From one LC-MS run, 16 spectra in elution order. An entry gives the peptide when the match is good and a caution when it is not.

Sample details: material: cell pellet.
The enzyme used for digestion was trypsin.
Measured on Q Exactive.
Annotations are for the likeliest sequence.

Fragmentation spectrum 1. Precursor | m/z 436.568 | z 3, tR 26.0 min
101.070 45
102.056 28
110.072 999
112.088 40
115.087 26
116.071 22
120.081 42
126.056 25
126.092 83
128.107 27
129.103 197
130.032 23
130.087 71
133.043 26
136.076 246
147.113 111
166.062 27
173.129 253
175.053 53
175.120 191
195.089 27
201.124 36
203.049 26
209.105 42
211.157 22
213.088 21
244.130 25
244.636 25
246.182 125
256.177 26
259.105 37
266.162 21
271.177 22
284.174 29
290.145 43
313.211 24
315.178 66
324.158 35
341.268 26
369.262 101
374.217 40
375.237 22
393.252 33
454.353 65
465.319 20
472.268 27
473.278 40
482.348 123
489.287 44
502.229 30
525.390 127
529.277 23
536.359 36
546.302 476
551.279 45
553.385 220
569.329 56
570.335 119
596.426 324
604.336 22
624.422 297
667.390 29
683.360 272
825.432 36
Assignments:
147.113 y1
246.182 y2
604.336 y6
201.124 b2
129.103 y1-H2O
130.087 y1-NH3
173.129 a2
136.076 Y immonium
Leading candidate: TVYPDKSGVDVK
How sure: highly likely
Other possibilities: none in contention
Bonds covered: 4 of 11
Probably mixed in: RVLIAAHGNSLR, 3+, precursor 436.26. Ions: y1 175.120, b2 256.177, b3 369.262, y3 375.237, b4 482.348, y5 546.302, b5 553.385, b6 624.422, y6 683.360, y8 825.432

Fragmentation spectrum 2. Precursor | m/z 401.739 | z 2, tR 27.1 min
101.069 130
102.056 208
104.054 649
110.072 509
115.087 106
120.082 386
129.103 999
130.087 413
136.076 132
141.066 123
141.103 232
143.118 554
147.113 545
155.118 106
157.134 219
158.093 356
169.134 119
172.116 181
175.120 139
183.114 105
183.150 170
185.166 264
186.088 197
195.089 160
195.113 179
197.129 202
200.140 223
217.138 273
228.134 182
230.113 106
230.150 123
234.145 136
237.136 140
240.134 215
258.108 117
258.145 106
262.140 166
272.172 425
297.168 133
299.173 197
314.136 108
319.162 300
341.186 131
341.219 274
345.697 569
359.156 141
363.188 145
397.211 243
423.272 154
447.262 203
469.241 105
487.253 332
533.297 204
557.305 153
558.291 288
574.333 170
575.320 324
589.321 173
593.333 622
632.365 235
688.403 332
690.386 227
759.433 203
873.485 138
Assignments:
147.113 y1
262.140 y2
363.188 y3
533.297 y5
632.365 y6
341.219 b4
129.103 y1-H2O
130.087 y1-NH3
258.145 y5-H2O++
143.118 a2
Leading candidate: GIVAVTDK
How sure: almost certain
Other possibilities: none in contention
Bonds covered: 6 of 7
Probably mixed in: KTQEMINALQKGDK, 4+, precursor 401.72. Ions: b2 230.150, y3 319.162, b4 487.253, y6 688.403, y7 759.433, y8 873.485

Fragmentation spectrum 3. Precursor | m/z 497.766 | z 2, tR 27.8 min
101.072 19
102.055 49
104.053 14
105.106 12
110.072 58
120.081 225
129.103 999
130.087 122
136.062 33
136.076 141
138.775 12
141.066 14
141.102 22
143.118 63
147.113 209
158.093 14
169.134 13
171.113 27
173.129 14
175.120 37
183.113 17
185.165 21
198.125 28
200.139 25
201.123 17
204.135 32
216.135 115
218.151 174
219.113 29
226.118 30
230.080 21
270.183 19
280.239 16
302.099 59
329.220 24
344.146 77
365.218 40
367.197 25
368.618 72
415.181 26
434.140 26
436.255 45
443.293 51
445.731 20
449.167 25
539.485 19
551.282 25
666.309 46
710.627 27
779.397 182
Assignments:
147.113 y1
218.151 y2
365.218 y3
436.255 y4
551.282 y5
666.309 y6
779.397 y7
216.135 b2
329.220 b3
129.103 y1-H2O
130.087 y1-NH3
200.139 y2-H2O
201.123 y2-NH3
445.731 y8-NH3++
198.125 b2-H2O
302.099 int(DDA)
344.146 int(LDD)
415.181 int(LDDA)
449.167 int(DDAF)
120.081 F immonium
Leading candidate: SKLDDAFAK
How sure: almost certain
Other possibilities: none in contention
Bonds covered: 7 of 8

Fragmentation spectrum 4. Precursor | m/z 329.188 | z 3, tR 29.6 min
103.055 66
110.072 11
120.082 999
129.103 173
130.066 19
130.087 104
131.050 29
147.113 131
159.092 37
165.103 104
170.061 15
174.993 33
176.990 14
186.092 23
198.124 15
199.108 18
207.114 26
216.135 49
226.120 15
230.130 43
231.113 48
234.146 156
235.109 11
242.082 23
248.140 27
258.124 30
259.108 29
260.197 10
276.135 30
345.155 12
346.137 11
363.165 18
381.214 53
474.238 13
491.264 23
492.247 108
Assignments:
147.113 y1
260.197 y2
129.103 y1-H2O
130.087 y1-NH3
226.120 b2-NH3
159.092 W immonium
Leading candidate: KNPEWALK
How sure: highly likely
Other possibilities: none in contention
Bonds covered: 2 of 7

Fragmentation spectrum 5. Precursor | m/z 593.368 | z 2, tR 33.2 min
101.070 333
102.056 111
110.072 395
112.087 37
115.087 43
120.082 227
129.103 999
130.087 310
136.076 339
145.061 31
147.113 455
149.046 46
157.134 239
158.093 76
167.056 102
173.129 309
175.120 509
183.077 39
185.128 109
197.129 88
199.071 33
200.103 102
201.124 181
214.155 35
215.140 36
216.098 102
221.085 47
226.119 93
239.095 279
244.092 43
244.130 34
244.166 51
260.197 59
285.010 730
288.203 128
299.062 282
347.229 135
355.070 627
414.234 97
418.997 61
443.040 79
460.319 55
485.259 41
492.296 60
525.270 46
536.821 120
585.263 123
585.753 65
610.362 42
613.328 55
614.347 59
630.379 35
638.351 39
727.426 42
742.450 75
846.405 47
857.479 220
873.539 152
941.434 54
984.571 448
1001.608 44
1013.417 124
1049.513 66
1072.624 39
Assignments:
147.113 y1
260.197 y2
347.229 y3
460.319 y4
873.539 y8
1001.608 y9
1072.624 y10
536.821 y10++
185.128 b2
613.328 b6
129.103 y1-H2O
130.087 y1-NH3
984.571 y9-NH3
492.296 y9-H2O++
157.134 a2
414.234 int(GDKI)
101.070 Q immonium
Leading candidate: IAQGDKIISIK
How sure: almost certain
Other possibilities: none in contention
Bonds covered: 8 of 10

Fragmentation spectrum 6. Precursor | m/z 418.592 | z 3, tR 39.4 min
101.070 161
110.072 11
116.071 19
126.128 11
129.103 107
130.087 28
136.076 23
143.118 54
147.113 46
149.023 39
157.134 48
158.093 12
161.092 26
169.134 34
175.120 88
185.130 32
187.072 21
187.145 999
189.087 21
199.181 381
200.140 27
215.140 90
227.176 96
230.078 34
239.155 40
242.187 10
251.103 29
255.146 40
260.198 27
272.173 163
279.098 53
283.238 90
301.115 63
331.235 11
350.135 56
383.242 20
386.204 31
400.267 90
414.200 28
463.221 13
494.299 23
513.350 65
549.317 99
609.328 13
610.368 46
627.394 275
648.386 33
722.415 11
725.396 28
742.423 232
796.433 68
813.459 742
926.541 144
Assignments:
175.120 y1
272.173 y2
400.267 y3
513.350 y4
627.394 y5
742.423 y6
813.459 y7
926.541 y8
215.140 b2
158.093 y1-NH3
255.146 y2-NH3
383.242 y3-NH3
610.368 y5-NH3
725.396 y6-NH3
796.433 y7-NH3
187.145 a2
157.134 int(IA-CO)
185.130 int(IA)
187.072 int(AD)
230.078 int(DN)
242.187 int(LK)
301.115 int(ADN)
414.200 int(IADN)
Leading candidate: TIIIADNLKPR
How sure: almost certain
Other possibilities: none in contention
Bonds covered: 9 of 10
Probably mixed in: LIDYAIK, 2+, precursor 418.25. Ions: y1 147.113, b2 227.176, y2 260.198, y3 331.235, y4 494.299, y5 609.328, y6 722.415

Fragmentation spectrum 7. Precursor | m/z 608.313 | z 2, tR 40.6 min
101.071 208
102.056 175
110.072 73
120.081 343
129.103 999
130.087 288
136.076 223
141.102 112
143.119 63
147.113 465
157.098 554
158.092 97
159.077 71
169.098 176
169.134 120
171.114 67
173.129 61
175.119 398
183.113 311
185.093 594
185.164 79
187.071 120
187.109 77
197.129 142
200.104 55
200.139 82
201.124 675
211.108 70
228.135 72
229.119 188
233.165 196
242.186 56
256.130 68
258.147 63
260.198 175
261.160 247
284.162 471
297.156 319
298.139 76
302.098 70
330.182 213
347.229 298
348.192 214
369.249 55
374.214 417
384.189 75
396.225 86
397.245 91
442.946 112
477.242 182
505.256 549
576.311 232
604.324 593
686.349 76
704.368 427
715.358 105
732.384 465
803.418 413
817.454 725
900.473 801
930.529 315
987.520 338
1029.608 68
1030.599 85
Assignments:
175.119 y1
374.214 y4
505.256 y5
604.324 y6
732.384 y7
803.418 y8
900.473 y9
229.119 b2
158.092 y1-NH3
715.358 y7-NH3
211.108 b2-H2O
298.139 b3-H2O
102.056 a1
201.124 a2
200.104 int(GAA)
256.130 int(SPA)
297.156 int(PAQ)
384.189 int(SPAQ)
396.225 int(PAQV)
101.071 Q immonium
Leading candidate: EVSPAQVMGAAR
How sure: almost certain
Other possibilities: none in contention
Bonds covered: 8 of 11
Probably mixed in: SPVILQVSSGAR, 2+, precursor 607.35. Ions: b2 185.093, b3 284.162, b4 397.245, y5 477.242, y6 576.311, y7 704.368, y8 817.454, y10 1029.608

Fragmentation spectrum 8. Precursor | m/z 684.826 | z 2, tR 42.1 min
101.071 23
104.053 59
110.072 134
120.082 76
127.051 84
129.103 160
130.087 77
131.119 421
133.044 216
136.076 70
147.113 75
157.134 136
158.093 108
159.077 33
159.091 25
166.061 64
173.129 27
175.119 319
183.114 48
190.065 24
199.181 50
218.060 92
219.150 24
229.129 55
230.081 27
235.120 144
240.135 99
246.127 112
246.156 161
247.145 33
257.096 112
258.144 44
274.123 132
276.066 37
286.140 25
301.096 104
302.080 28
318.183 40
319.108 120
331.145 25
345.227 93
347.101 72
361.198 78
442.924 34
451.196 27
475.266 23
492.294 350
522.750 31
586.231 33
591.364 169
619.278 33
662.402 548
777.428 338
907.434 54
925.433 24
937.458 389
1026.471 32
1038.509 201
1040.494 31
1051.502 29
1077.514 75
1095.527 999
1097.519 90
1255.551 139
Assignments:
175.119 y1
246.156 y2
345.227 y3
492.294 y4
591.364 y5
662.402 y6
777.428 y7
937.458 y8
1038.509 y9
1095.527 y10
1255.551 y11
274.123 b2
331.145 b3
158.093 y1-NH3
229.129 y2-NH3
475.266 y4-NH3
1077.514 y10-H2O
619.278 y11-H2O++
246.127 a2
159.077 int(GT)
190.065 int(C(cam)G-CO)
218.060 int(C(cam)G)
219.150 int(VF-CO)
247.145 int(VF)
276.066 int(C(cam)D)
286.140 int(DAV)
301.096 int(C(cam)GT-H2O)
318.183 int(AVF)
319.108 int(C(cam)GT)
347.101 int(C(cam)DA)
120.082 F immonium
133.044 C(cam) immonium
Leading candidate: IC(cam)GTC(cam)DAVFVAR
How sure: almost certain
Other possibilities: none in contention
Bonds covered: 11 of 11

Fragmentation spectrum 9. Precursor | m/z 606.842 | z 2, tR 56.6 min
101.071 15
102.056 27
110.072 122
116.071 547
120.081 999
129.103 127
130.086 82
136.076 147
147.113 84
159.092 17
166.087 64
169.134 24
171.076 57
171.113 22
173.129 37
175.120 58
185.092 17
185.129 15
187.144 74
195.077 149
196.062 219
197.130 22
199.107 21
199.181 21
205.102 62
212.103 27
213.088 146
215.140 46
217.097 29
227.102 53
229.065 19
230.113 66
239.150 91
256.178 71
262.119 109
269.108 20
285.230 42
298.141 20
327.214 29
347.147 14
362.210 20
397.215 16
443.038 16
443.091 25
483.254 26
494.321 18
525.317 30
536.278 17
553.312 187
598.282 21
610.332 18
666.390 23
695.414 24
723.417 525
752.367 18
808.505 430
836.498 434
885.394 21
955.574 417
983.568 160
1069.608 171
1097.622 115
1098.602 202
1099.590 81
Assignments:
116.071 y1
230.113 y2
256.178 b2
327.214 b3
553.312 b5
666.390 b6
723.417 b7
362.210 b7++
836.498 b8
983.568 b9
1097.622 b10
212.103 y2-H2O
213.088 y2-NH3
239.150 b2-NH3
536.278 b5-NH3
525.317 a5
808.505 a8
955.574 a9
171.113 int(IG)
199.107 int(PE-CO)
227.102 int(PE)
262.119 int(FN)
298.141 int(APE)
102.056 E immonium
120.081 F immonium
Leading candidate: VRAPEIGLFNP
How sure: almost certain
Other possibilities: none in contention
Bonds covered: 8 of 10

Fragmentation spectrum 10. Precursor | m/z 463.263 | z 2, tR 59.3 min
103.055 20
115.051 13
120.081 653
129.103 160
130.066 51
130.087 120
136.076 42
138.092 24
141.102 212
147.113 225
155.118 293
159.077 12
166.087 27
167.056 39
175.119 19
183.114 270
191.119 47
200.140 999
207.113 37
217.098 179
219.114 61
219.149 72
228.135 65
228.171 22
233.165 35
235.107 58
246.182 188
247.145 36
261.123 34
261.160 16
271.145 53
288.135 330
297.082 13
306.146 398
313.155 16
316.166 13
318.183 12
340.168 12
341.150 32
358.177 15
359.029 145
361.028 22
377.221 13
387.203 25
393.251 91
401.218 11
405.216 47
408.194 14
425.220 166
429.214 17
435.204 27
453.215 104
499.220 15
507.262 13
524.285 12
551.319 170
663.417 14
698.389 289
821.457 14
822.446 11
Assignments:
147.113 y1
246.182 y2
393.251 y3
551.319 y5
698.389 y6
228.135 b2
129.103 y1-H2O
130.087 y1-NH3
228.171 y2-H2O
358.177 b3-NH3
200.140 a2
159.077 int(SA)
191.119 int(AF-CO)
207.113 int(FS-CO)
217.098 int(FS-H2O)
219.114 int(AF)
219.149 int(FV-CO)
233.165 int(IF-CO)
235.107 int(FS)
247.145 int(FV)
261.160 int(IF)
288.135 int(FSA-H2O)
306.146 int(FSA)
318.183 int(AFV)
405.216 int(SAFV)
453.215 int(FSAF)
120.081 F immonium
Leading candidate: NIFSAFVK
How sure: almost certain
Other possibilities: none in contention
Bonds covered: 5 of 7

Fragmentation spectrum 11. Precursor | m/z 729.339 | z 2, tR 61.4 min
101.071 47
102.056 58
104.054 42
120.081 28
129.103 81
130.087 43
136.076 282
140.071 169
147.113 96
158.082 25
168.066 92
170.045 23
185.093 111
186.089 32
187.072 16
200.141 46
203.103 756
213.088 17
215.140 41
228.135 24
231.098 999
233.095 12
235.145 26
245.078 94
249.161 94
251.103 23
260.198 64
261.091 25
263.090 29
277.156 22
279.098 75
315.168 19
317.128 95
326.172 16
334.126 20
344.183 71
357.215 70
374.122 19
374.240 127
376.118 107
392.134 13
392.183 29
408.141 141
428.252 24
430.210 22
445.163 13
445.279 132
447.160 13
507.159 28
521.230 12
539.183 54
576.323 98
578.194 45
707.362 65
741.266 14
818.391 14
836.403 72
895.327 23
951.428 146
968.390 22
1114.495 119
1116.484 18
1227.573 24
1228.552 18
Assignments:
147.113 y1
260.198 y2
374.240 y3
445.279 y4
576.323 y5
707.362 y6
836.403 y7
951.428 y8
1114.495 y9
1227.573 y10
231.098 b2
344.183 b3
129.103 y1-H2O
130.087 y1-NH3
357.215 y3-NH3
428.252 y4-NH3
818.391 y7-H2O
213.088 b2-H2O
326.172 b3-H2O
203.103 a2
186.089 int(AN)
200.141 int(NL-CO)
228.135 int(NL)
233.095 int(EM-CO)
245.078 int(DE)
249.161 int(IY-CO)
251.103 int(YD-CO)
261.091 int(EM)
263.090 int(MM)
277.156 int(IY)
279.098 int(YD)
317.128 int(MAN)
334.126 int(MMA)
374.122 int(EMM-H2O)
376.118 int(DEM)
392.134 int(EMM)
392.183 int(IYD)
408.141 int(YDE)
430.210 int(MANL)
507.159 int(DEMM)
521.230 int(EIYD)
539.183 int(YDEM)
102.056 E immonium
104.054 M immonium
136.076 Y immonium
Leading candidate: TEIYDEMMANLK
How sure: almost certain
Other possibilities: none in contention
Bonds covered: 10 of 11

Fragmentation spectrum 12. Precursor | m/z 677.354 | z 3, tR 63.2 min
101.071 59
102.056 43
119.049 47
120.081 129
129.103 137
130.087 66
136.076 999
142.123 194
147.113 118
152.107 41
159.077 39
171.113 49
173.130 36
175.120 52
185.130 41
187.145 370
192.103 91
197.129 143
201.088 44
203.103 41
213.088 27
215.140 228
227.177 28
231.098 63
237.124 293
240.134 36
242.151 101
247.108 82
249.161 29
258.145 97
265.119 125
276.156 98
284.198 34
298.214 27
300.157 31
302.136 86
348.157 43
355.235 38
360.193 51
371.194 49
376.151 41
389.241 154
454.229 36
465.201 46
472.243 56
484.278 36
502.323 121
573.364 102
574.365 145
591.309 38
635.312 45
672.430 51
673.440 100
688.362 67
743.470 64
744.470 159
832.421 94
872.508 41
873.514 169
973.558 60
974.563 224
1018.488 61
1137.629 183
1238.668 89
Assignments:
175.120 y1
591.309 y5
688.362 y6
832.421 y8
1018.488 y10
159.077 b2
472.243 b5
454.229 b5-H2O
101.071 Q immonium
102.056 E immonium
Leading candidate: TGEALVSLLQADGSPSVTER
How sure: highly likely
Other possibilities: none in contention
Bonds covered: 7 of 19
Probably mixed in: ITYTEAVALLEK, 2+, precursor 675.88. Ions: y1 147.113, b2 215.140, y2 276.156, y3 389.241, y4 502.323, y5 573.364, y6 672.430, y7 743.470, y8 872.508, y9 973.558

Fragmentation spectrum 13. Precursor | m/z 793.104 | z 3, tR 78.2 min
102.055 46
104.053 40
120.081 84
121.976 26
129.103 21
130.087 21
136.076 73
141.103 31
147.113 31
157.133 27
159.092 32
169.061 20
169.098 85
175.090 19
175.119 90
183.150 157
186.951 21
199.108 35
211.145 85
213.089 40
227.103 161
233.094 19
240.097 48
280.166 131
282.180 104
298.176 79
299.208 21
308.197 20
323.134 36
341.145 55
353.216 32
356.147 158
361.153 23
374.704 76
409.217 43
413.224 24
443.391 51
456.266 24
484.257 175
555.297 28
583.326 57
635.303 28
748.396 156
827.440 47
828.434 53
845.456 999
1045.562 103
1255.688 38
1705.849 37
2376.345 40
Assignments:
175.119 y1
409.217 y3
748.396 y6
374.704 y6++
845.456 y7
1045.562 y9
1255.688 y11
282.180 b3
353.216 b4
827.440 y7-H2O
828.434 y7-NH3
157.133 a2
141.103 int(AP-CO)
169.098 int(AP)
183.150 int(PL-CO)
199.108 int(PE-CO)
211.145 int(PL)
227.103 int(PE)
280.166 int(PLS-H2O)
298.176 int(PLS)
308.197 int(LPP)
356.147 int(PEE)
484.257 int(PALMA)
583.326 int(PALMAV)
102.055 E immonium
104.053 M immonium
120.081 F immonium
Leading candidate: IAPALMAVPEEPLSLPPIEFSR
How sure: highly likely
Other possibilities: none in contention
Bonds covered: 8 of 21

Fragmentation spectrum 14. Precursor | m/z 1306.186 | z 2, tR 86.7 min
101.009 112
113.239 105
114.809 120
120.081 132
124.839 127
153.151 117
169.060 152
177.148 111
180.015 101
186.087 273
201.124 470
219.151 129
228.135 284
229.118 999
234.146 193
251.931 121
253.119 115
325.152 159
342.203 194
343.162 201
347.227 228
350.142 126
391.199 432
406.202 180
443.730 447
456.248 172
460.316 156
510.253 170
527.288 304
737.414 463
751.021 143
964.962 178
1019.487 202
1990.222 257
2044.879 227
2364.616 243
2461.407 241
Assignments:
234.146 y2
347.227 y3
460.316 y4
737.414 y6
229.118 b2
342.203 b3
456.248 b4
527.288 b5
510.253 b5-NH3
201.124 a2
343.162 int(ASPS)
391.199 int(INY)
Leading candidate: DLLNASPSSATALDIYEINYLLSK
How sure: highly likely
Other possibilities: none in contention
Bonds covered: 8 of 23

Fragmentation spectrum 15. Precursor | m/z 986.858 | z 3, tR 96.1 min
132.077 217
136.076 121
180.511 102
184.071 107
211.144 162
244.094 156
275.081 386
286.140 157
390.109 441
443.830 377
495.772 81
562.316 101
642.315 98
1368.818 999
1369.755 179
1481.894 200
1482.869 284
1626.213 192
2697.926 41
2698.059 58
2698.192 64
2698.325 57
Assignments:
562.316 y5
1368.818 y12
1481.894 y13
275.081 b2
390.109 b3
211.144 int(LP)
244.094 int(NE)
286.140 int(IGD)
136.076 Y immonium
Leading candidate: NC(cam)DYGIIGDINEILPLLIQELGTEKK
How sure: about even
Other possibilities: none in contention

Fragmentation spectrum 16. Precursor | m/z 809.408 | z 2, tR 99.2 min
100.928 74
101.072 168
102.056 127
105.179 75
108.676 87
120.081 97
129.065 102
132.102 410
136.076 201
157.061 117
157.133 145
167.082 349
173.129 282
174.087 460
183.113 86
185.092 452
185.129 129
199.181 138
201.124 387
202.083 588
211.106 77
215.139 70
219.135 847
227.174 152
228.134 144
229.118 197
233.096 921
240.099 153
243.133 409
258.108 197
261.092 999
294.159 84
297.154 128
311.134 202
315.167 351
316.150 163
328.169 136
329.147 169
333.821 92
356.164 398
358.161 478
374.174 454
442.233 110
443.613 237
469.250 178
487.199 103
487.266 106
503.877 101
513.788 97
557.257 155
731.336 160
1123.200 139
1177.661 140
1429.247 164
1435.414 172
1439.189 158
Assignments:
132.102 y1
219.135 y2
261.092 b2
374.174 b3
487.266 b4
731.336 b6
201.124 y2-H2O
315.167 y3-H2O
316.150 y3-NH3
356.164 b3-H2O
469.250 b4-H2O
102.056 a1
233.096 a2
157.133 int(AL-CO)
174.087 int(NS-CO)
185.129 int(AL)
202.083 int(NS)
215.139 int(LE-CO)
228.134 int(LN)
229.118 int(DL)
240.099 int(EQ-H2O)
243.133 int(LE)
258.108 int(EQ)
311.134 int(EQA-H2O)
329.147 int(EQA)
358.161 int(LED)
442.233 int(LEQA)
101.072 Q immonium
Leading candidate: EMLLEDLEQALNSL
How sure: highly likely
Other possibilities: none in contention
Bonds covered: 6 of 13